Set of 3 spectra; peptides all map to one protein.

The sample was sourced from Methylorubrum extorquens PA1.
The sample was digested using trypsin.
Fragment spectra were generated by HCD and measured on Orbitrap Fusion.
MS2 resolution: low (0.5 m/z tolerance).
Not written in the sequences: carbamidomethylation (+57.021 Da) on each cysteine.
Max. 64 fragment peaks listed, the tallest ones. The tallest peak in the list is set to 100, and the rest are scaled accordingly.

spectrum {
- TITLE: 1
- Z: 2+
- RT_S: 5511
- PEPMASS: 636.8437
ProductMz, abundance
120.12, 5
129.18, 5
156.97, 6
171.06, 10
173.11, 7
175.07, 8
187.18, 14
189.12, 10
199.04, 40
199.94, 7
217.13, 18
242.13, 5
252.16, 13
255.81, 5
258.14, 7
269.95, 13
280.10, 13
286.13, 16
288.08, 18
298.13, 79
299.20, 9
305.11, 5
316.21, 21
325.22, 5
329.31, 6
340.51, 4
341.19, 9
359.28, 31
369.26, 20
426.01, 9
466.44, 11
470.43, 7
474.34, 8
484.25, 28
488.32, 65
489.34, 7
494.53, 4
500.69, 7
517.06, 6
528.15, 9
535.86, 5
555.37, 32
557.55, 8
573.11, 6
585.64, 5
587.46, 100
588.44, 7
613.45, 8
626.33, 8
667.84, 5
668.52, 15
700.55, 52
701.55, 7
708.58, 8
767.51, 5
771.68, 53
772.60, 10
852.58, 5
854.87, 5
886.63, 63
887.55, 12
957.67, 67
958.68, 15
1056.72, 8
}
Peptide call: ESVADALVEALR, 99%
Fragment annotation: 175.07 is y1, 189.12 is a2, 217.13 is b2, 298.13 is b3-H2O, 316.21 is b3, 359.28 is y3, 369.26 is b4-H2O, 474.34 is a5, 484.25 is b5-H2O, 488.32 is y4, 489.34 is y4 iso1, 555.37 is b6-H2O, 587.46 is y5, 588.44 is y5 iso1, 700.55 is y6, 701.55 is y6 iso1, 767.51 is b8-H2O, 771.68 is y7, 772.60 is y7 iso1, 886.63 is y8, 887.55 is y8 iso1, 957.67 is y9, 958.68 is y9 iso1, 1056.72 is y10

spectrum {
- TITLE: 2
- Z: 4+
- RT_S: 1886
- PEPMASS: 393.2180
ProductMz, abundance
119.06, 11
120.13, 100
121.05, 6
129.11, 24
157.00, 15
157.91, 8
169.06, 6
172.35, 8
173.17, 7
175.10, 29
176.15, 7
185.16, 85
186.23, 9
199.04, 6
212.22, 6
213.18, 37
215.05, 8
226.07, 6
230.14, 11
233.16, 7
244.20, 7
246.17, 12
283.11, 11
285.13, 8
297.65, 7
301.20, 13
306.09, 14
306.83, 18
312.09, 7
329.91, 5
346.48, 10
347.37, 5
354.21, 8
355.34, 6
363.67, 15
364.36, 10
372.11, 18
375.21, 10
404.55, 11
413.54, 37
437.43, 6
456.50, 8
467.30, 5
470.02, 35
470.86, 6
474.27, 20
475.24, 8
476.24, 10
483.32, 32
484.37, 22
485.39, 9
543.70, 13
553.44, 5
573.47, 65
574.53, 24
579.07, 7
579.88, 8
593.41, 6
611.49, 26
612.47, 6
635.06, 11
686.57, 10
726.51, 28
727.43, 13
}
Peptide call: IATQAFLVDKGNHR, 99%
Fragment annotation: 120.13 is imm(F), 175.10 is y1, 185.16 is b2, 413.54 is y7 2+, 467.30 is b5-H2O, 470.02 is y8 2+, 483.32 is y4, 543.70 is y9 2+, 579.07 is y10 2+, 593.41 is y5-H2O, 611.49 is y5, 612.47 is y5 iso1, 726.51 is y6, 727.43 is y6 iso1

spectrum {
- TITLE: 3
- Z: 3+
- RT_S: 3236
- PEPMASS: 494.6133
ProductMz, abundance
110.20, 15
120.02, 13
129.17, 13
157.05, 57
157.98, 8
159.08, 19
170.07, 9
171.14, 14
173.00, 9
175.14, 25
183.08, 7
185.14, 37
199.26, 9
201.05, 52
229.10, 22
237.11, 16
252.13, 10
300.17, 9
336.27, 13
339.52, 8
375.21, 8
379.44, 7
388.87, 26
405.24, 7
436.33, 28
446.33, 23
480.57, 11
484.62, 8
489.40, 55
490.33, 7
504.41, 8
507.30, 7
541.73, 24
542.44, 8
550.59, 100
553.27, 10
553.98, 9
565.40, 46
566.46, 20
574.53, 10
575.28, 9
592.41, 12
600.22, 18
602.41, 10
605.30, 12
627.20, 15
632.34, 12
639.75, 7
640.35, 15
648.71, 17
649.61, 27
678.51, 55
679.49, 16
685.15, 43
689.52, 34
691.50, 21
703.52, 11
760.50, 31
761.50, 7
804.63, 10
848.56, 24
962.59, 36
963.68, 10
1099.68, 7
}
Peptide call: LAVVHNGIIENFR, 99%
Fragment annotation: 110.20 is imm(H), 175.14 is y1, 185.14 is b2, 436.33 is y3, 550.59 is y9 2+, 565.40 is y4, 566.46 is y4 iso1, 600.22 is y10 2+, 649.61 is y11 2+, 678.51 is y5, 679.49 is y5 iso1, 685.15 is y12 2+, 691.50 is b7, 804.63 is b8, 848.56 is y7, 962.59 is y8, 963.68 is y8 iso1, 1099.68 is y9

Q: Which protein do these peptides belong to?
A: Glutamine--fructose-6-phosphate aminotransferase [isomerizing] (glmS, A0AAX3WDS7).

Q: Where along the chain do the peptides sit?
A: ESVADALVEALR (11-22), LAVVHNGIIENFR (93-105), IATQAFLVDKGNHR (236-249).

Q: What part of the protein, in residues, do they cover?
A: 39 of 608 residues covered (6%).